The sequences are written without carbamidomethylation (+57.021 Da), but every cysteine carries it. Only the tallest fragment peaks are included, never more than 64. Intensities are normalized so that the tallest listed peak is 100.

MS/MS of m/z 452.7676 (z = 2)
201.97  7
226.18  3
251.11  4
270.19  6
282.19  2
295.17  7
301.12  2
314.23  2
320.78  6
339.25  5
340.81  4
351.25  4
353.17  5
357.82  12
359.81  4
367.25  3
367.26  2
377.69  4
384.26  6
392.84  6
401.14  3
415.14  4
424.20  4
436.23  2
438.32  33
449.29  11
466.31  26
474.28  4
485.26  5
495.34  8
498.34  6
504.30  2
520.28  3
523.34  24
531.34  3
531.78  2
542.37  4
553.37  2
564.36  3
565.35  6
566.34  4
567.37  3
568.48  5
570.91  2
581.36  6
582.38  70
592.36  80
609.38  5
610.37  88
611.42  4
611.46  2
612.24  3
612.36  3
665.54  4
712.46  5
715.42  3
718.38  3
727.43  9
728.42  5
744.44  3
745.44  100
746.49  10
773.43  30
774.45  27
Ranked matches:
  RLPVGSYI (high)
Molecular formula: C42H69N11O11; Precursor mass error: +3.1 ppm; Share of listed intensity explained: 67%; Cleavages seen: 5 of 7; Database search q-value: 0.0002; Source protein: Osteoglycin (OGN, A0AC11AVA5); Protein's organism: Ovis aries; Order not shown by the fragments: R1-P3
Fragment annotation:
201.97  7 (unassigned)
226.18  3 (unassigned)
251.11  4 (unassigned)
270.19  6 (unassigned)
282.19  2 (unassigned)
295.17  7 (y2)
301.12  2 (unassigned)
314.23  2 (unassigned)
320.78  6 (unassigned)
339.25  5 (unassigned)
340.81  4 (unassigned)
351.25  4 (unassigned)
353.17  5 (unassigned)
357.82  12 (unassigned)
359.81  4 (unassigned)
367.25  3 (b3)
367.26  2 (unassigned)
377.69  4 (unassigned)
384.26  6 (unassigned)
392.84  6 (unassigned)
401.14  3 (unassigned)
415.14  4 (unassigned)
424.20  4 (unassigned)
436.23  2 (unassigned)
438.32  33 (a4)
449.29  11 (b4-NH3)
466.31  26 (b4)
474.28  4 (unassigned)
485.26  5 (unassigned)
495.34  8 (a5)
498.34  6 (unassigned)
504.30  2 (unassigned)
520.28  3 (y5-H2O)
523.34  24 (b5)
531.34  3 (unassigned)
531.78  2 (unassigned)
542.37  4 (unassigned)
553.37  2 (unassigned)
564.36  3 (unassigned)
565.35  6 (unassigned)
566.34  4 (unassigned)
567.37  3 (unassigned)
568.48  5 (unassigned)
570.91  2 (unassigned)
581.36  6 (unassigned)
582.38  70 (a6)
592.36  80 (b6-H2O)
609.38  5 (unassigned)
610.37  88 (b6)
611.42  4 (unassigned)
611.46  2 (unassigned)
612.24  3 (unassigned)
612.36  3 (unassigned)
665.54  4 (unassigned)
712.46  5 (unassigned)
715.42  3 (unassigned)
718.38  3 (unassigned)
727.43  9 (unassigned)
728.42  5 (unassigned)
744.44  3 (unassigned)
745.44  100 (a7)
746.49  10 (unassigned)
773.43  30 (b7)
774.45  27 (unassigned)

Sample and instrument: Taxonomy: Ovis aries. Digestion enzyme: trypsin. Instrument of acquisition: timsTOF Pro.